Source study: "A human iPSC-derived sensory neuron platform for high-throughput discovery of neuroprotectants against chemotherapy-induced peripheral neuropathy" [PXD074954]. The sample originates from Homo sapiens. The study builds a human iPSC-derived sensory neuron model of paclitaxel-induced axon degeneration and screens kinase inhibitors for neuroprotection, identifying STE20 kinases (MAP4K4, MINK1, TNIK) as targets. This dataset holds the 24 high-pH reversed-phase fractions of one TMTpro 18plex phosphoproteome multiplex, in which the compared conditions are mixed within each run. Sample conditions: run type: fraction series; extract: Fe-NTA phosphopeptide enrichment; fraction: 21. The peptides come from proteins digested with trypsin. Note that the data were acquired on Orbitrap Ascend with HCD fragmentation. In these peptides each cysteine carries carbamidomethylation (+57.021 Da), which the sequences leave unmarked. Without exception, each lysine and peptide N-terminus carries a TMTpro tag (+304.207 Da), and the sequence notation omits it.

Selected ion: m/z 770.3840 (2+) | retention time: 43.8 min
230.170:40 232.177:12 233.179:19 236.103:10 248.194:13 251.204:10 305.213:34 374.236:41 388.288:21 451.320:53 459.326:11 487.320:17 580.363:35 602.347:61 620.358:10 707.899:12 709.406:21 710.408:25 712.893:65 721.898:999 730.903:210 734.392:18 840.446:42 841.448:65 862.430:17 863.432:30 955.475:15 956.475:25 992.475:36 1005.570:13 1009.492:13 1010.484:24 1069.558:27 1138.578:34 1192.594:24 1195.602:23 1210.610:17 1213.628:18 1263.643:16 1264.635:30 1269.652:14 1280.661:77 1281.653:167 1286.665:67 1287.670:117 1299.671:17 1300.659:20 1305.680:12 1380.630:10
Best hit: S(ph)LDMEEK (confidence 90%)
Modified residues: phosphorylation on S1
Theoretical neutral mass: 1538.7549 Da
Mass error: -0.9 ppm
Matched intensity: 11%
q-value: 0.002
Protein: Band 4.1-like protein 1 (EPB41L1, Q9H4G0)
Position in protein: 60-66
Measured neutral mass: 1538.753 Da
Stretches of unproven order: S1-L2
Marked peaks:
230.170 40 ?
232.177 12 ?
233.179 19 ?
236.103 10 ?
248.194 13 ?
251.204 10 ?
305.213 34 whole tag
374.236 41 ?
388.288 21 ?
451.320 53 y1
459.326 11 ?
487.320 17 b2-H3PO4
580.363 35 y2
602.347 61 b3-H3PO4
620.358 10 ?
707.899 12 ?
709.406 21 y3
710.408 25 ?
712.893 65 ?
721.898 999 ?
730.903 210 ?
734.392 18 ?
840.446 42 y4
841.448 65 ?
862.430 17 b5-H3PO4
863.432 30 ?
955.475 15 y5
956.475 25 ?
992.475 36 ?
1005.570 13 ?
1009.492 13 ?
1010.484 24 ?
1069.558 27 ?
1138.578 34 ?
1192.594 24 ?
1195.602 23 ?
1210.610 17 ?
1213.628 18 ?
1263.643 16 ?
1264.635 30 ?
1269.652 14 ?
1280.661 77 ?
1281.653 167 ?
1286.665 67 ?
1287.670 117 ?
1299.671 17 ?
1300.659 20 ?
1305.680 12 ?
1380.630 10 ?